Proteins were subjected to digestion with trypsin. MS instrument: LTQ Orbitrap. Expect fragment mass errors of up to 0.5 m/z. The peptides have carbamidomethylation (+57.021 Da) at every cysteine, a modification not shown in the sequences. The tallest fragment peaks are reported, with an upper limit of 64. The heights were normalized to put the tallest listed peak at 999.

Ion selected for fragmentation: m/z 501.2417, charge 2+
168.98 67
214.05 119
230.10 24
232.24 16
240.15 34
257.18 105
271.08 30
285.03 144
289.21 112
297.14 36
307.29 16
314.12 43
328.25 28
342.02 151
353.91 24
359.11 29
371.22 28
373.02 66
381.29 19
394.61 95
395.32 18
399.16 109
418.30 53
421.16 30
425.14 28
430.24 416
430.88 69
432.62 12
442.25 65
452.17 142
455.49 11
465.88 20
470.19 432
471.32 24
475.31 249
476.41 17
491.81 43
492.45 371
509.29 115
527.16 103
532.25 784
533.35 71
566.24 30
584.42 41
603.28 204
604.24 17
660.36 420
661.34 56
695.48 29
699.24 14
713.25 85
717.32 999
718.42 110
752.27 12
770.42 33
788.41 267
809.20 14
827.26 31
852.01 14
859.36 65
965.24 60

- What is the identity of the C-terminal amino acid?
  Arginine, R.

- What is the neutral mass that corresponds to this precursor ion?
  1000.469 Da [(m/z − 1.00728) × 2].

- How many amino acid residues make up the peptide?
  Residue count: 13.

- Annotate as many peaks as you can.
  [(289.21, "y3 +GGR"), (418.30, "y4 +E"), (475.31, "y5 +G"), (532.25, "y6 +G"), (603.28, "y7 +A"), (660.36, "y8 +G"), (717.32, "y9 +G"), (359.11, "y9 2+"), (788.41, "y10 +A"), (394.61, "y10 2+"), (859.36, "y11 +A"), (430.24, "y11 2+"), (465.88, "y12 2+ +A"), (214.05, "b3 +AAA"), (285.03, "b4 +A"), (342.02, "b5 +G"), (399.16, "b6 +G"), (470.19, "b7 +A"), (527.16, "b8 +G"), (584.42, "b9 +G"), (713.25, "b10 +E"), (827.26, "b12 +GG"), (271.08, "y3-H2O"), (452.17, "b7-H2O"), (509.29, "b8-H2O"), (566.24, "b9-H2O"), (695.48, "b10-H2O"), (257.18, "a4"), (314.12, "a5"), (371.22, "a6"), (442.25, "a7"), (492.45, "precursor-H2O 2+"), (471.32, "b7 iso1"), (476.41, "y5 iso1"), (533.35, "y6 iso1"), (604.24, "y7 iso1"), (661.34, "y8 iso1"), (718.42, "y9 iso1")]

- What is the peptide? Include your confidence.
  AAAAGGAGGEGGR, probability 99%

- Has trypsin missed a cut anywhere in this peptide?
  It has none.

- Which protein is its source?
  Major ampullate spidroin 3C variant 1 (MaSp3C1, A0A8X6USJ2), residues 1397 to 1409.

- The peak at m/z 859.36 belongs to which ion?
  That peak, m/z 859.36, is y11: the last 11 residues (AAGGAGGEGGR), charge 1+.